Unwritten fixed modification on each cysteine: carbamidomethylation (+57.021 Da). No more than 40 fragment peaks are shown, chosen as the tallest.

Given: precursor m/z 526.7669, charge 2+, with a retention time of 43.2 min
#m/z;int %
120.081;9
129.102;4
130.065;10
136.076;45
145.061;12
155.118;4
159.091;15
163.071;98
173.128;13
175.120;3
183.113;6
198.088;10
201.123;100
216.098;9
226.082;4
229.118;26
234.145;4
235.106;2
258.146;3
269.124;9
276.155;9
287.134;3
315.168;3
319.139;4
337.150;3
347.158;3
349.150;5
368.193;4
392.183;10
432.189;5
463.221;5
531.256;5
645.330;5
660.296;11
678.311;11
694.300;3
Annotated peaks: 163.071 (y2+); 276.155 (y3+); 229.118 (b2+); 392.183 (b3+); 463.221 (b4+); 678.311 (b6+); 145.061 (y2-H2O+); 258.146 (y3-H2O+); 660.296 (b6-H2O+); 201.123 (a2+); 198.088 (int NT-H2O); 216.098 (int NT); 235.106 (int YA); 269.124 (int ANT-H2O); 287.134 (int ANT); 315.168 (int NTV); 349.150 (int YAN); 136.076 (imm(Y))
Candidate sequences: {"DLYANTVLSG": "99%"}
Modifications: none
Mass error: +0.6 ppm
Matched intensity: 78%
Cleavages seen: 6 of 9
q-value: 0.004
Precursor neutral mass: 1051.519 Da
Peptide ends: one end was not made by the enzyme
Order not shown by the fragments: D1-L2, N5-T6, S9-G10

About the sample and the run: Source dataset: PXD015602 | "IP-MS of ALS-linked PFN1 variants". The sample was obtained from Homo sapiens. Immunoprecipitation-mass spectrometry screen comparing protein interactors of wild-type profilin-1 (PFN1) with ALS-associated PFN1 variants (C71G, M114T, G118V) in human cells. Each variant and wild type, together with a tag-only control, was run in three independent experiments. Cleavage enzyme: trypsin. The fragmentation method was HCD, and the measurements were made on Q Exactive.